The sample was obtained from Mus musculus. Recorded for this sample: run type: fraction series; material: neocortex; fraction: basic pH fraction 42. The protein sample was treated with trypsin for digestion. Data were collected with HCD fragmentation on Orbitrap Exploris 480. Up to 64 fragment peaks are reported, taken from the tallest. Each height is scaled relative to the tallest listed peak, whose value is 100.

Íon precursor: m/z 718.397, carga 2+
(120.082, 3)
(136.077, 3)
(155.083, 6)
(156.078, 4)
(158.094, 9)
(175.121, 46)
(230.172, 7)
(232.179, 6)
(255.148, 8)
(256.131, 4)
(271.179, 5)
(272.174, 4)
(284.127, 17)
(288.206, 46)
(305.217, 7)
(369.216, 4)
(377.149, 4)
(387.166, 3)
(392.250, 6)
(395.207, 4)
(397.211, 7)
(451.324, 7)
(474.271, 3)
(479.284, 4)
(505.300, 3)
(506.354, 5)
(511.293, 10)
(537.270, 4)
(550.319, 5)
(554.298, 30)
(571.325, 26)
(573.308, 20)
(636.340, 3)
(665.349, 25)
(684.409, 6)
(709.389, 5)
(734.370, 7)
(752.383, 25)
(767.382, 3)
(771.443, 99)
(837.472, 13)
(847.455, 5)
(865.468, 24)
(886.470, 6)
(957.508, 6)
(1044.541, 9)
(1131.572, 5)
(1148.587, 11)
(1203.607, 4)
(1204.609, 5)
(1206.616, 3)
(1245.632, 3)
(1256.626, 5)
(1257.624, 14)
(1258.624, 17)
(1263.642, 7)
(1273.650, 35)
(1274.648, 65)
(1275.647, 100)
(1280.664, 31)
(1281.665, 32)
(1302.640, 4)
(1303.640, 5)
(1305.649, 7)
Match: (+304.21)-SSADSLPGELR - 0.99
PTMs: a TMTpro tag on the N-terminus
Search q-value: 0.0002
Source protein: Nuclear receptor coactivator 5 (Ncoa5, B7ZC24)
Residues: 377-387
Species: Mus musculus
Observed mass: 1434.779 Da
Order not shown by the fragments: G8-E9
Explained peaks:
mz,ion
771.443,y7
288.206,y2
175.121,y1
554.298,y5-NH3
571.325,y5
665.349,b4
752.383,b5
865.468,b6
284.127,int(PGE)
837.472,a6
1148.587,b9
1044.541,y10
158.094,y1-NH3
305.217,intact tag
397.211,int(LPGE)
734.370,b5-H2O
392.250,b1
155.083,int(PG)
957.508,y9
684.409,y6
886.470,y8
550.319,b3
709.389,precursor-H2O^2
271.179,y2-NH3
847.455,b6-H2O
479.284,b2
474.271,y4